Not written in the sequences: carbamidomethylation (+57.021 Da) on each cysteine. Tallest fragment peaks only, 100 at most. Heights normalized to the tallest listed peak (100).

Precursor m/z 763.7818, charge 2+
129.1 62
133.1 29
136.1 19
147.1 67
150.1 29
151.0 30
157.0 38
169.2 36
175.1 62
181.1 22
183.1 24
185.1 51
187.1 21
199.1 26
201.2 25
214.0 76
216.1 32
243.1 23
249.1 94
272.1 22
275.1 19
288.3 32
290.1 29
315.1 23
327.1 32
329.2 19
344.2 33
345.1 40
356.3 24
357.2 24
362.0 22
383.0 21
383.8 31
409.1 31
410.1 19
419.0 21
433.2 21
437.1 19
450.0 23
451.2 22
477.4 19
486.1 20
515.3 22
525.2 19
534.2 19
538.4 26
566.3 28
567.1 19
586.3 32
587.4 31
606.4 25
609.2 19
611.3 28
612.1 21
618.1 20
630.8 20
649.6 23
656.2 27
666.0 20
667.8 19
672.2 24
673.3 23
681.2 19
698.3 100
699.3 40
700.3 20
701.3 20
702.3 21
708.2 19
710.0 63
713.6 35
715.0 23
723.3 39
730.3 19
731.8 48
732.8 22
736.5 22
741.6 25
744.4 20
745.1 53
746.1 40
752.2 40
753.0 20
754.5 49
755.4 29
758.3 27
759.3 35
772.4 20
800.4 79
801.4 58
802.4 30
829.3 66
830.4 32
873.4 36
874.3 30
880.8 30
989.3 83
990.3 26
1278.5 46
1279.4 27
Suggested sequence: TM(ox)CECMSCYLR
Confidence in the match: very high, 99%
Modifications: oxidation on M2 | Formula: C58H95N17O21S5 | Theoretical neutral mass: 1525.5492 Da | Explained intensity: 26% | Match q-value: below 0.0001 | Neutral mass: 1525.549 Da
Matched peaks: 175.1 is y1; 288.3 is y2; 611.3 is y4; 698.3 is y5; 829.3 is y6; 989.3 is y7; 1278.5 is y9; 713.6 is y10++; 249.1 is b2; 409.1 is b3; 157.0 is y1-H2O; 433.2 is y3-H2O; 754.5 is parent-H2O++; 136.1 is immonium Y; 699.3 is y5 isotope; 830.4 is y6 isotope; 990.3 is y7 isotope; 1279.4 is y9 isotope

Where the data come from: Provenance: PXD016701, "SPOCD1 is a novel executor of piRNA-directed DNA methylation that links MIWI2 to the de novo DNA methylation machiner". Material from Mus musculus was analysed. Digestion was done with trypsin. For these measurements the instrument was Orbitrap Fusion Lumos and fragmentation was done by HCD. MS2 resolution: low (0.5 m/z tolerance).